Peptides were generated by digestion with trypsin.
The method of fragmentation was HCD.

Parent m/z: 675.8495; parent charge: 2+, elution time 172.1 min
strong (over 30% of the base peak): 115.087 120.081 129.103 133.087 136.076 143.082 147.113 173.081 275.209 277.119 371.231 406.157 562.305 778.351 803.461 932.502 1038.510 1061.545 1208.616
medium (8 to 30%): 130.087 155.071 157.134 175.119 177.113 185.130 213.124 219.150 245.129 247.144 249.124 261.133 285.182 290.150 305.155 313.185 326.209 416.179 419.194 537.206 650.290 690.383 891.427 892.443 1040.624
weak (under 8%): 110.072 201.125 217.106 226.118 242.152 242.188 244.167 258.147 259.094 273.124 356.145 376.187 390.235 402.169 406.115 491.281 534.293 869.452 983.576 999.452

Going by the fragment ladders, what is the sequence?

The precursor sits at m/z 675.8495 with charge 2+, so the neutral mass is 1349.684 Da.

y ladder, read from the C-terminal end, beginning with water plus a proton (19.018):
y1 147.113: +128.095 = K
y2 275.209: +128.096 = K
y3 390.235: +115.026 = D
y4 491.281: +101.046 = T
y6 690.383: +199.102 = a gap (could be A + Q, in either order)
y7 803.461: +113.078 = L/I
y8 932.502: +129.041 = E
y9 1061.545: +129.043 = E
y10 1208.616: +147.071 = F
Remaining mass between the last y ion and MH+: 142.08 = a gap consistent with A + A

b ladder as read from the N-terminus, with a proton (1.007) as the base:
b? 143.082: +142.075 = a gap consistent with A + A
b? 290.150: +147.068 = F
b? 419.194: +129.044 = E

That gives [142.075 Da]FEEL[199.102 Da]TDKK; these steps do not settle the rest. Any L could be I.

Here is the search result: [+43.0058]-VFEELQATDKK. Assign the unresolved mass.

142.075 Da is [+43.0058]-V, whose residues add up to 142.074.
199.102 Da is QA, whose residues add up to 199.096.
Total: 1349.683 Da calculated, 1349.684 Da from the precursor.

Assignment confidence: almost certain
Interpreted peaks:
115.087 → a1+
120.081 → F immonium
129.103 → y1-H2O+
130.087 → y1-NH3+
143.082 → b1+
147.113 → y1+
275.209 → y2+
290.150 → b2+
313.185 → int. LQA
390.235 → y3+
416.179 → int. QATD
419.194 → b3+
491.281 → y4+
690.383 → y6+
803.461 → y7+
932.502 → y8+
1061.545 → y9+
1208.616 → y10+